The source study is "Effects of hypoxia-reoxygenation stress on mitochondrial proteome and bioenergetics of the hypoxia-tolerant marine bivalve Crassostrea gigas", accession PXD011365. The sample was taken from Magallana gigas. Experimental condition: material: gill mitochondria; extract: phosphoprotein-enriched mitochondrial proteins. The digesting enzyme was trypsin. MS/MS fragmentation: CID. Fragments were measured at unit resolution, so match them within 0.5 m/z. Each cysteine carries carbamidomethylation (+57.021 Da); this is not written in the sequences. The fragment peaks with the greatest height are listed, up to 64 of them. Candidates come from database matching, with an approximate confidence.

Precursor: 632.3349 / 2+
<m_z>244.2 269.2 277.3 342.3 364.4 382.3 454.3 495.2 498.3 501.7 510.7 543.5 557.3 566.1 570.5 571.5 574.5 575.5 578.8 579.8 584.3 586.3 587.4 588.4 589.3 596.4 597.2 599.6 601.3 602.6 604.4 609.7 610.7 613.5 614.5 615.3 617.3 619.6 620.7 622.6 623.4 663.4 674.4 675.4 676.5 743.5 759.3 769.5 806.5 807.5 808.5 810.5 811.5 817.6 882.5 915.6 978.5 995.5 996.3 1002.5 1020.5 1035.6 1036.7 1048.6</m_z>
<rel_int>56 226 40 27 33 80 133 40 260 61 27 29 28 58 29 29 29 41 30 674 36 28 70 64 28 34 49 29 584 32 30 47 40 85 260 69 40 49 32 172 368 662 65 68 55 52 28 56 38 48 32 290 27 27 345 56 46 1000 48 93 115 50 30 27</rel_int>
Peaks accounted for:
| m/z | ion |
|---|---|
| 269.2 | y2+ +YS |
| 382.3 | y3+ +I |
| 663.4 | y6+ +PAL |
| 810.5 | y7+ +F |
| 1020.5 | y9+ +PI |
| 244.2 | b2+ +NE |
| 454.3 | b4+ +PI |
| 601.3 | b5+ +F |
| 769.5 | b7+ +PA |
| 882.5 | b8+ +L |
| 995.5 | b9+ +I |
| 1002.5 | y9-H2O+ |
| 584.3 | b5-NH3+ |
| 978.5 | b9-NH3+ |
| 623.4 | prec-H2O++ |
| 811.5 | y7+ isotope |
Ranking:
1) NEPIFPALIYS	99%
Molecular formula: C61H90N12O17
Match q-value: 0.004
Neutral mass: 1262.655 Da
Peptide ends: one end was not made by the enzyme